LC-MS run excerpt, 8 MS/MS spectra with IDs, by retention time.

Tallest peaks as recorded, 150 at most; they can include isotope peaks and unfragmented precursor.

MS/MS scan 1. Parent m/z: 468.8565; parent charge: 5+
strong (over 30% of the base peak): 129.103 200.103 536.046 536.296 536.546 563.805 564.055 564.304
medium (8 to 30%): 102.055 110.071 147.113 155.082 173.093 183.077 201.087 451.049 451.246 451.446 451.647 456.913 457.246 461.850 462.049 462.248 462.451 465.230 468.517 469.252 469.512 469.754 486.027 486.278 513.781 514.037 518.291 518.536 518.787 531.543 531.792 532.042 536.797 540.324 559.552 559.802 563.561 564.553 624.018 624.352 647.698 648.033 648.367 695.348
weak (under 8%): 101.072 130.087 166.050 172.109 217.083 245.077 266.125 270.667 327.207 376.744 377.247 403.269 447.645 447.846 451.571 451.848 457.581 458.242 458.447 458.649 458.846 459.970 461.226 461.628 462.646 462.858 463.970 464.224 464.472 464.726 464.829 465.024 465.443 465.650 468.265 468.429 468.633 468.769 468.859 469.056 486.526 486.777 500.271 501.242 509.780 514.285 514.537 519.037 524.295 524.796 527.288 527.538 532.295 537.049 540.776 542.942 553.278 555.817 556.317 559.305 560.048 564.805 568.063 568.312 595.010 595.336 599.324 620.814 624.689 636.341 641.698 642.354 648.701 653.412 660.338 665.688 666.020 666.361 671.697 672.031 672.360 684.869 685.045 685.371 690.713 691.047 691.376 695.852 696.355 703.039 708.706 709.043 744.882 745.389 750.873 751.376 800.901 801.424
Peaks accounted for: y1 +K (147.113), y3 +QK (403.269), y4 +H (540.324), y4++ (270.667), y5 +L (653.412), y5++ (327.207), y6++ +V (376.744), y10++ (555.817), y14+++ (500.271), y16+++ +KR (595.010), y17+++ +S (624.018), y18+++ +A (647.698), y19+++ +E (690.713), b2 +AQ (200.103), y1-H2O (129.103), y1-NH3 (130.087), b2-NH3 (183.077), b10-H2O++ (509.780), a2 (172.109), precursor^5 (468.859), immonium Q (101.072), immonium E (102.055), immonium H (110.071), y6++ isotope (377.247), precursor^5 isotope (469.056), y10++ isotope (556.317), y17+++ isotope (624.352), y17+++ 2nd isotope (624.689), y18+++ isotope (648.033), y18+++ 2nd isotope (648.367), y18+++ 3rd isotope (648.701), y19+++ isotope (691.047), y19+++ 2nd isotope (691.376)
Possible peptides:
1. AQAEASKRPPGHGATEVLHQKK - 0.99
Bonds covered: 12 of 21

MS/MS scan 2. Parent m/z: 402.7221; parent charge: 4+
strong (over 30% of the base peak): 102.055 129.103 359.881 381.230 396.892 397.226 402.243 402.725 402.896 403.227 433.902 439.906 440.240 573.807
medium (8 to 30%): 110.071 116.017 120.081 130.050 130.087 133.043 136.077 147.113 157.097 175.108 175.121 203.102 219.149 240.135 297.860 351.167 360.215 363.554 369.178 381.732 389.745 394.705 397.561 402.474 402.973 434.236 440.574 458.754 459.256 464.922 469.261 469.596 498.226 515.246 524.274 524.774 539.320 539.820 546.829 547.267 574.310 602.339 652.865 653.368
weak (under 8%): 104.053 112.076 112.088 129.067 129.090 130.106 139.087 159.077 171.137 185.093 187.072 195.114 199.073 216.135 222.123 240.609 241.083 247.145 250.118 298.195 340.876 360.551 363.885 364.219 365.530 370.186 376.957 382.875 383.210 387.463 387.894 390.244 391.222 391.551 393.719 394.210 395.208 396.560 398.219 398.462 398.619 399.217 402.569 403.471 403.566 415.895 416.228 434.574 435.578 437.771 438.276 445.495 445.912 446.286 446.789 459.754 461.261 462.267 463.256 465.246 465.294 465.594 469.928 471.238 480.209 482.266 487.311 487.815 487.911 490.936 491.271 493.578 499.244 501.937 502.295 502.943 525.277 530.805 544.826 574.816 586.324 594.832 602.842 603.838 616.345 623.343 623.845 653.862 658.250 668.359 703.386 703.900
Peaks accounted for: y1 +K (147.113), y8++ (487.311), y9++ +D (544.826), y9+++ (363.554), y10++ +D (602.339), y11++ +T (652.865), y11+++ (435.578), y12++ +T (703.386), y12+++ (469.261), y13+++ +T (502.943), b2 +TT (203.102), y1-H2O (129.103), y1-NH3 (130.087), b2-H2O (185.093), a2 (175.108), precursor-H2O++++ (398.219), precursor-NH3++++ (398.462), immonium R-NH3 (112.088), y1-H2O isotope (130.106), y9+++ isotope (363.885), y9+++ 2nd isotope (364.219), y12+++ isotope (469.596), y12+++ 2nd isotope (469.928), y8++ isotope (487.815), y10++ isotope (602.842), y11++ isotope (653.368)
Possible peptides:
1. TTTTDDKRLQSTLK - 0.90
Bonds covered: 7 of 13

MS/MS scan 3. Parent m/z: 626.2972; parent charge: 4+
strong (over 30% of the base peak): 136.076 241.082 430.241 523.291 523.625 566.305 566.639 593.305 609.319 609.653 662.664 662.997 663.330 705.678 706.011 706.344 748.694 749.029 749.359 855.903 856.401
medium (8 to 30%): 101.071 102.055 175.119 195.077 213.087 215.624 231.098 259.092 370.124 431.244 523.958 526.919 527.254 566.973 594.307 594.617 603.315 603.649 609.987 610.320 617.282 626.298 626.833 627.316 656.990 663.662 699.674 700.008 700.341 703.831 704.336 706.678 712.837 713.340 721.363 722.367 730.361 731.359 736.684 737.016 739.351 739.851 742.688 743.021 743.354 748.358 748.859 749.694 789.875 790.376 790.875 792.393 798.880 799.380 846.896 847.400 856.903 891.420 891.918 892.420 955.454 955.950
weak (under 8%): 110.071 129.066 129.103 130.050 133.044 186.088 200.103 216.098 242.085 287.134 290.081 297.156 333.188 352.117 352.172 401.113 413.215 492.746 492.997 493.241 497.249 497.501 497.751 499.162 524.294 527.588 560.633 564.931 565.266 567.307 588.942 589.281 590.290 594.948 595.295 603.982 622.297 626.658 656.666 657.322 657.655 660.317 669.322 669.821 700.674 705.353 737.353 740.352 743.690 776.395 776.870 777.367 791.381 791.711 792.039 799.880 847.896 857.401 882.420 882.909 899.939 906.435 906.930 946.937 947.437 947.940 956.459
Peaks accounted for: y1 +R (175.119), y3 +SA (333.188), y4 +P (430.241), y4++ (215.624), y5 +Y (593.305), y5++ (297.156), y6 +Q (721.363), y7 +A (792.393), b5 (617.282), b6 +L (730.361), b12++ (669.322), b13++ +S (712.837), b14++ +A (748.358), b15++ +T (798.880), b16++ +N (855.903), b17++ +A (891.420), b17+++ (594.617), b18++ +Q (955.454), y4-NH3 (413.215), y6-NH3 (704.336), b6-NH3 (713.340), b12-H2O++ (660.317), b13-H2O++ (703.831), b14-H2O++ (739.351), b15-H2O++ (789.875), b16-H2O++ (846.896), b17-H2O++ (882.420), b17-NH3++ (882.909), b18-NH3++ (946.937), a5 (589.281), precursor++++ (626.298), internal NA (186.088), internal AQ (200.103), internal TN (216.098), internal ATN (287.134), immonium Q (101.071), immonium H (110.071), immonium Y (136.076), y4 isotope (431.244), y5 isotope (594.307), b17+++ isotope (594.948), b12++ isotope (669.821), y6 isotope (722.367), b6 isotope (731.359), b14-H2O++ isotope (739.851), b14-H2O++ 2nd isotope (740.352), b14++ isotope (748.859), b15-H2O++ isotope (790.376), b15-H2O++ 2nd isotope (790.875), b15-H2O++ 3rd isotope (791.381), b15++ isotope (799.380), b15++ 2nd isotope (799.880), b16-H2O++ isotope (847.400), b16-H2O++ 2nd isotope (847.896), b16++ isotope (856.401), b16++ 2nd isotope (856.903), b16++ 3rd isotope (857.401), b17++ isotope (891.918), b17++ 2nd isotope (892.420), b18-NH3++ isotope (947.437), b18-NH3++ 2nd isotope (947.940), b18++ isotope (955.950), b18++ 2nd isotope (956.459)
Possible peptides:
1. INDHHLPQHSSASATNAQYPSAR - 0.90
Bonds covered: 12 of 22

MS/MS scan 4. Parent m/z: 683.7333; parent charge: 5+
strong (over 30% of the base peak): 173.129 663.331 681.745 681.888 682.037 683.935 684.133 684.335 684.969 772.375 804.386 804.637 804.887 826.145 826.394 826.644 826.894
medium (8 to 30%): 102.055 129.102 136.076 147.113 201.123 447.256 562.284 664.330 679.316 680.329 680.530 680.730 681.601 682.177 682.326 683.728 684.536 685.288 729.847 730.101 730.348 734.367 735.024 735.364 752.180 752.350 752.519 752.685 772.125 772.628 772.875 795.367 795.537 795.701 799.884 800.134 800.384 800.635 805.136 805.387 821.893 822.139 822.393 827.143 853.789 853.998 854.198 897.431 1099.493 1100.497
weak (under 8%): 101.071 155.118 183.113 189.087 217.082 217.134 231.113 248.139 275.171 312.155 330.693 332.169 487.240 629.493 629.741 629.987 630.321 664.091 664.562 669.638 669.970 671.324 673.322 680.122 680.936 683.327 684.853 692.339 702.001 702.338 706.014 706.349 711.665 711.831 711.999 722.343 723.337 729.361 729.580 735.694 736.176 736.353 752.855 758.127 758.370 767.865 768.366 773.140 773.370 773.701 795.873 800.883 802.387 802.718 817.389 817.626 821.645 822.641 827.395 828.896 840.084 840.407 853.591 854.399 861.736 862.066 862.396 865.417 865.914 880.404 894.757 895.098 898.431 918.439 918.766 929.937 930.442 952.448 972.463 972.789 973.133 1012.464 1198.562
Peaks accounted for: y1 +K (147.113), y2 +Q (275.171), y4 +TA (447.256), y5 +D (562.284), y6 +T (663.331), y6++ (332.169), y7 +A (734.367), y8 +Y (897.431), y9 +D (1012.464), y10 +S (1099.493), y11 +V (1198.562), y15++ (821.893), y16++ +S (865.417), y17++ +E (929.937), y20+++ +ESK (735.024), y23+++ +HDQ (861.736), y26+++ +GFK (972.463), b2 +LS (201.123), b12++ (671.324), b23+++ (840.084), y1-H2O (129.102), y8-NH3 (880.404), b2-H2O (183.113), b3-H2O (312.155), a2 (173.129), precursor-H2O^5 (680.122), precursor-NH3^5 (680.329), precursor^5 (683.728), immonium Q (101.071), immonium E (102.055), immonium Y (136.076), y6 isotope (664.330), precursor-NH3^5 isotope (680.530), precursor-NH3^5 2nd isotope (680.730), precursor-NH3^5 3rd isotope (680.936), y20+++ isotope (735.364), y20+++ 2nd isotope (735.694), y15++ isotope (822.393), y23+++ isotope (862.066), y23+++ 2nd isotope (862.396), y16++ isotope (865.914), y8 isotope (898.431), y17++ isotope (930.442), y26+++ isotope (972.789), y26+++ 2nd isotope (973.133), y10 isotope (1100.497)
Possible peptides:
1. LSEGLGFKHDQESKESTTNKVSDYATDTAQK - 0.99
Bonds covered: 18 of 30

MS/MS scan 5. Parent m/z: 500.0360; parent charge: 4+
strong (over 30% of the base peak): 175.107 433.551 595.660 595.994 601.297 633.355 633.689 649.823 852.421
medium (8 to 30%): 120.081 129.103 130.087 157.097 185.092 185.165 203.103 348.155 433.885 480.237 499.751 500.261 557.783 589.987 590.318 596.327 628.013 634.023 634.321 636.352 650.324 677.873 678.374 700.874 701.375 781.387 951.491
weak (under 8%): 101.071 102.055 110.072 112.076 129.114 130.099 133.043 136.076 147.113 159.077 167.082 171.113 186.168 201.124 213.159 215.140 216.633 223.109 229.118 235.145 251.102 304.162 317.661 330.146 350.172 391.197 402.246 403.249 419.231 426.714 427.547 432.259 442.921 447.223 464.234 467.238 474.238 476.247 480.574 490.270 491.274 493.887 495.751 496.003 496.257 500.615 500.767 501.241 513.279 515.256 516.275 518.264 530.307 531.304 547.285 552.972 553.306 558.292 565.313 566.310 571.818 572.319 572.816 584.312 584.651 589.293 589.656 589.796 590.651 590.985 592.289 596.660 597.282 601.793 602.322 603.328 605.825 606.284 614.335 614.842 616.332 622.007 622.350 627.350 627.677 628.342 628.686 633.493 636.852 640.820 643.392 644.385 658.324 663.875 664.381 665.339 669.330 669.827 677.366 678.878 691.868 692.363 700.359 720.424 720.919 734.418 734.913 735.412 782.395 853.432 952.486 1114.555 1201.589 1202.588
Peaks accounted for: y3 +NLR (402.246), y4 +Q (530.307), y5 +L (643.392), y11++ (677.366), y13+++ +RF (552.972), y14+++ +Q (595.660), y15+++ +L (633.355), b2 +VL (213.159), b5 +QRF (644.385), b9++ (565.313), b11++ +PQ (677.873), b12++ +L (734.418), y4-NH3 (513.279), b5-NH3 (627.350), a2 (185.165), immonium Q (101.071), immonium F (120.081), immonium R (129.114), a2 isotope (186.168), y3 isotope (403.249), y13+++ isotope (553.306), y14+++ isotope (595.994), y14+++ 2nd isotope (596.327), y14+++ 3rd isotope (596.660), y15+++ isotope (633.689), y15+++ 2nd isotope (634.023), b11++ isotope (678.374), b11++ 2nd isotope (678.878), b12++ isotope (734.913), b12++ 2nd isotope (735.412)
Possible peptides:
1. VLQRFNQRSPQLQNLR - 0.99
Bonds covered: 8 of 15

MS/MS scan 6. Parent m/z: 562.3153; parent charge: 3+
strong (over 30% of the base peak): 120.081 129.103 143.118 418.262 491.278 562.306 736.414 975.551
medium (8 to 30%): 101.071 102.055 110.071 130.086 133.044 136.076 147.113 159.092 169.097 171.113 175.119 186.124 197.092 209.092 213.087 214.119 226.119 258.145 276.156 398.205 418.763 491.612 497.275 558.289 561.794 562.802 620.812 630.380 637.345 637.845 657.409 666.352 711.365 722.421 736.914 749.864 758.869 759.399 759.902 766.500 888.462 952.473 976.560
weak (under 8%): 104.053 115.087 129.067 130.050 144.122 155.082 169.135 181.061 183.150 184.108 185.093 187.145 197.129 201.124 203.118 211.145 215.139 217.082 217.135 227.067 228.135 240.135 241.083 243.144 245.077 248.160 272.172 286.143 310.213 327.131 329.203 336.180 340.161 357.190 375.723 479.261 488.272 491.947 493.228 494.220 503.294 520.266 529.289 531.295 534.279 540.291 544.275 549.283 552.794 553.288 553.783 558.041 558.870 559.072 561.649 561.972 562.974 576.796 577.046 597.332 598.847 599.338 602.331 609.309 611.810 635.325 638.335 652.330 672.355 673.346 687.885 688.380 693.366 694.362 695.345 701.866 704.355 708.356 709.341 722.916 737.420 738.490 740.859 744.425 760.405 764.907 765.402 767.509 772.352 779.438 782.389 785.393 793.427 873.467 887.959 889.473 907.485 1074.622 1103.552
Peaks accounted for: y1 +K (147.113), y2 +E (276.156), y5 +KFD (666.352), y6 +I (779.438), y8 +PV (975.551), y9 +V (1074.622), y11++ +GK (630.380), y12++ +D (687.885), y13++ +P (736.414), y13+++ (491.278), y14++ +N (793.427), y14+++ (529.289), b2 +VN (214.119), y1-H2O (129.103), y1-NH3 (130.086), y2-H2O (258.145), b2-NH3 (197.092), b7-NH3 (693.366), a2 (186.124), internal PVI (310.213), internal NPD (327.131), internal PDGK (398.205), internal PDGKV (497.275), immonium E (102.055), immonium F (120.081), y13+++ isotope (491.612), y13+++ 2nd isotope (491.947), y13++ isotope (736.914), y13++ 2nd isotope (737.420), y8 isotope (976.560)
Possible peptides:
1. VNPDGKVPVIKFDEK - 0.99
Bonds covered: 10 of 14

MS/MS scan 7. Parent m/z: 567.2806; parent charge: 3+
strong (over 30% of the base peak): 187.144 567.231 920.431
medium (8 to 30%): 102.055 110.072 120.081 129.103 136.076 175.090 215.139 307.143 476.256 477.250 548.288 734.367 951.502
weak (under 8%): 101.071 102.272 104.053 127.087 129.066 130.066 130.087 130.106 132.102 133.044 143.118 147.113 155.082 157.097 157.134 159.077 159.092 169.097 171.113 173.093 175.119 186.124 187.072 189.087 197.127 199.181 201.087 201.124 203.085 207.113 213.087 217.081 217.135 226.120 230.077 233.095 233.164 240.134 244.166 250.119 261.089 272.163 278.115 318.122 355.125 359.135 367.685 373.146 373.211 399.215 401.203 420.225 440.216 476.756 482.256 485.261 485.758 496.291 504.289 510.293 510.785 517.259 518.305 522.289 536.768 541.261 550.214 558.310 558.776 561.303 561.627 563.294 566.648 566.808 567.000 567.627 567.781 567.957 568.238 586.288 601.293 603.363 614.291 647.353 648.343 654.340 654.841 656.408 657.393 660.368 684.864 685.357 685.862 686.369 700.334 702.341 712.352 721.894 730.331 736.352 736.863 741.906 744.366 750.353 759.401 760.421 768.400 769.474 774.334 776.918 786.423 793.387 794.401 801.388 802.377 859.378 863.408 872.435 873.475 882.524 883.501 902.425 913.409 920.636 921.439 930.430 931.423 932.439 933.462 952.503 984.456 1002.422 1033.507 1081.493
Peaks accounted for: y1 +R (175.119), y5 (561.303), y6 +V (660.368), y7++ +H (399.215), y9 +PG (951.502), y9++ (476.256), y12++ +WGL (654.340), y14++ +YD (793.387), b2 +NY (278.115), b2-NH3 (261.089), a2 (250.119), immonium E (102.055), immonium H (110.072), immonium Y (136.076), immonium W (159.092), y9++ isotope (476.756), y12++ isotope (654.841), y9 isotope (952.503)
Possible peptides:
1. NYDWGLPGHVSEVAR - 0.90
Bonds covered: 8 of 14
Likely interfering peptide: TLGEWAGLC(+57.02)K, 2+, precursor 567.78. Ions: y1 (147.113), b2 (215.139), b3 (272.163), y2 (307.143), b4 (401.203), y3 (420.225), y4 (477.250), y5 (548.288), y6 (734.367), y7 (863.408), y8 (920.431)

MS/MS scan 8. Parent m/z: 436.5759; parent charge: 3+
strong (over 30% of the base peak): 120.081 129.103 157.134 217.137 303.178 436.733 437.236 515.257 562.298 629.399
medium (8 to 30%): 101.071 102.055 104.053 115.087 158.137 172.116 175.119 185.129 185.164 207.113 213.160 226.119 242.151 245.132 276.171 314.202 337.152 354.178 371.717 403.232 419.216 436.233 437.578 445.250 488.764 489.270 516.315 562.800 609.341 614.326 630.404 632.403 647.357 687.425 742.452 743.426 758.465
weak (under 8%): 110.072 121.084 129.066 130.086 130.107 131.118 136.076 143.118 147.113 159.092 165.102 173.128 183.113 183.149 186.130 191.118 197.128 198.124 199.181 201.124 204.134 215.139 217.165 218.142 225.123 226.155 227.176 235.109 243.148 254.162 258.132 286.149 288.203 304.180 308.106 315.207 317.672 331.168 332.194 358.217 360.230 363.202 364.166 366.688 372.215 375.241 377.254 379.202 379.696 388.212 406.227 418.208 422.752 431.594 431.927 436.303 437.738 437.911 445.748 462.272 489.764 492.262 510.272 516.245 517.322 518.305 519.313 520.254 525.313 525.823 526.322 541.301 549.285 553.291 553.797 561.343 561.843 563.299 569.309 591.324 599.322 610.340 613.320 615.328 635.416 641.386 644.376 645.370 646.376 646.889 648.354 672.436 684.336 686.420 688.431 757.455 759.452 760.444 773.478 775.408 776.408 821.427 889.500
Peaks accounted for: y1 +R (175.119), y2 +Q (303.178), y3 +D (418.208), y4 +P (515.257), y4++ (258.132), y5 +V (614.326), y6++ +K (371.717), y7++ +F (445.250), y8++ +S (488.764), y9++ +F (562.298), b2 +AI (185.129), b3 +F (332.194), y2-NH3 (286.149), y6-NH3++ (363.202), y9-H2O++ (553.291), a2 (157.134), internal FKV (375.241), internal SFKV (462.272), internal FSFK (510.272), immonium Q (101.071), immonium F (120.081), immonium F isotope (121.084), a2 isotope (158.137), b2 isotope (186.130), y2 isotope (304.180), y6++ isotope (372.215), y7++ isotope (445.748), y8++ isotope (489.270), y9-H2O++ isotope (553.797), y9++ isotope (562.800), y9++ 2nd isotope (563.299), y5 isotope (615.328)
Possible peptides:
1. AIFSFKVPDQR - 0.99
Bonds covered: 9 of 10

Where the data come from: The sample: material: tempeh; extract: SDS lysate, S-Trap tryptic peptides. Digested with trypsin. Peptides were fragmented with HCD and the spectra were recorded on Orbitrap Exploris 480.